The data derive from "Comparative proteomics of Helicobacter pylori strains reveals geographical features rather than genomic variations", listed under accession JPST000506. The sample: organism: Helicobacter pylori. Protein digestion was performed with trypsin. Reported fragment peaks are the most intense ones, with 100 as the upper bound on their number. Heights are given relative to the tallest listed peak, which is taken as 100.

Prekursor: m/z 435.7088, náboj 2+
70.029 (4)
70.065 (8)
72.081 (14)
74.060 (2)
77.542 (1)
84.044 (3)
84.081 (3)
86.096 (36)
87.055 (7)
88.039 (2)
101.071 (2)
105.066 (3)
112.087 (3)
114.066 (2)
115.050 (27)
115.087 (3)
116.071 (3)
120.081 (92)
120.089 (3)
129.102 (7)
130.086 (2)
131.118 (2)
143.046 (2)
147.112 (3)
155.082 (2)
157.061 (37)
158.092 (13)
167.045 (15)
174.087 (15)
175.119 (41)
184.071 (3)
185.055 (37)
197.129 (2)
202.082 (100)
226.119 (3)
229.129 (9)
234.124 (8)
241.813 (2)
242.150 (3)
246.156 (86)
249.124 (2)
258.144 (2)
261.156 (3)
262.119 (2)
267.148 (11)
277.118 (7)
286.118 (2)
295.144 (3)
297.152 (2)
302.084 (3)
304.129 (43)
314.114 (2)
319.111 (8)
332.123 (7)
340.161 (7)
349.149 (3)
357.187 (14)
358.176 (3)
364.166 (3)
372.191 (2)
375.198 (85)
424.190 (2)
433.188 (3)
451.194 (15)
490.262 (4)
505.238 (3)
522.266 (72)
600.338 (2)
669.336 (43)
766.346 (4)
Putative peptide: SNFFEAR (very strong)
PTMs: none | Formula: C39H55N11O12 | Share of listed intensity explained: 70% | Bonds covered: 5 of 6 | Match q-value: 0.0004 | From protein: Ribonucleoside-diphosphate reductase subunit beta (nrdB, P55983) | Residues the ladder does not order: S1-N2
Explained peaks: 202.082 (b_2); 120.081 (Imm-F); 246.156 (y_2); 375.198 (y_3); 522.266 (y_4); 669.336 (y_5); 175.119 (y_1); 185.055 (b_2-NH3); 174.087 (a_2); 357.187 (y_3-H2O); 158.092 (y_1-NH3); 267.148 (internal-FF-CO); 229.129 (y_2-NH3); 234.124 (internal-NF-CO); 277.118 (internal-FE); 332.123 (b_3-NH3); 87.055 (Imm-N); 766.346 (y_6-NH3); 349.149 (b_3); 112.087 (Imm-R-NH3); 295.144 (internal-FF); 184.071 (b_2-H2O); 505.238 (y_4-NH3); 358.176 (y_3-NH3); 84.044 (Imm-E-H2O); 262.119 (internal-NF); 424.190 (internal-FFE); 249.124 (internal-FE-CO)